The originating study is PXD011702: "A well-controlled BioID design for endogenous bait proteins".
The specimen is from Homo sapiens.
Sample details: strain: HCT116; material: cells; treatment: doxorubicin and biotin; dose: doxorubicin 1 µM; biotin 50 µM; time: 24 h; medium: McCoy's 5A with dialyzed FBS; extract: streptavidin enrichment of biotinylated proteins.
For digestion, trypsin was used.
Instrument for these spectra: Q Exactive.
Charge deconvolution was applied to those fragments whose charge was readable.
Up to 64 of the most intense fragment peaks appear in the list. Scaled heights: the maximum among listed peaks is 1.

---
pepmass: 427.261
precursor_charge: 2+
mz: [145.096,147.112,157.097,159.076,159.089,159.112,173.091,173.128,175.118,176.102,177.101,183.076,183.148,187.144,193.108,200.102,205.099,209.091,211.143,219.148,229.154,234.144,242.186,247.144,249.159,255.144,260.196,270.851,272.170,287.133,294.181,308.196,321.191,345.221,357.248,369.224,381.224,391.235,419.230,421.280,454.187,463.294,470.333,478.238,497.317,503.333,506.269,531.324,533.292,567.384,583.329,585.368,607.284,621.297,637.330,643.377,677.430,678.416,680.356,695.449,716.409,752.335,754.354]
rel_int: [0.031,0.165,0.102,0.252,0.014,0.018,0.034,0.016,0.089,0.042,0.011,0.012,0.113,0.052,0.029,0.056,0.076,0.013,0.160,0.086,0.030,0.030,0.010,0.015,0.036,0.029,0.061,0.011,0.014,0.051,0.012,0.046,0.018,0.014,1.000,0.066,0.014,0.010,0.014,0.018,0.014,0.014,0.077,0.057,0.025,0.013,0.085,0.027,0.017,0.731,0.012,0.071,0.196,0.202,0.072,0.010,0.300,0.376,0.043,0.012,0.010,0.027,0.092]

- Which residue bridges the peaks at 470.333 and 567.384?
  The interval measures 97.051 and matches proline (P), residue mass 97.053.

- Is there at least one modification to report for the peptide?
  No, none.

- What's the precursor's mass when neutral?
  852.507 Da, i.e. (m/z − 1.00728) × 2.

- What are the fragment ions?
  [(147.11, "y1"), (260.20, "y2"), (357.25, "y3"), (470.33, "y4"), (567.38, "y5"), (695.45, "y6"), (159.08, "b2"), (287.13, "b3"), (242.19, "y2-H2O"), (678.42, "y6-NH3"), (183.15, "PL-CO internal"), (200.10, "AQ internal"), (211.14, "PL internal"), (308.20, "PLP internal"), (421.28, "PLPL internal")]

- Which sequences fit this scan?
  SAQPLPLK
Est. probability: 0.99

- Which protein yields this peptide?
  Apoptotic chromatin condensation inducer in the nucleus (ACIN1, Q9UKV3), residues 525 to 532.